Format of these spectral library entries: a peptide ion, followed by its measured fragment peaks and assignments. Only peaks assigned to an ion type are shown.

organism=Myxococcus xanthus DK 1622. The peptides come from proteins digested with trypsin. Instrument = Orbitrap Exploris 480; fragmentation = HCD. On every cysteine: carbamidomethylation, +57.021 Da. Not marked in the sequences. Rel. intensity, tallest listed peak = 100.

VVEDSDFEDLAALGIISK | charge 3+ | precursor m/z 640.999
284.1954;11 [internal-LGI]
313.1876;7 [internal-AALG]
328.1896;8 [b3]
347.2292;33 [y3]
355.2356;12 [internal-ALGI]
392.1444;8 [internal-DFE]
443.2128;8 [b4]
460.3139;15 [y4]
517.3334;78 [y5]
627.2576;7 [b6-18]
630.4204;60 [y6]
645.2736;28 [b6]
701.4561;100 [y7]
772.4912;86 [y8]
792.3350;28 [b7]
885.5754;8 [y9]
921.3870;10 [b8]
1000.6068;21 [y10]
1036.4061;78 [b9]
1149.5037;7 [b10]
Assignment confidence: 99%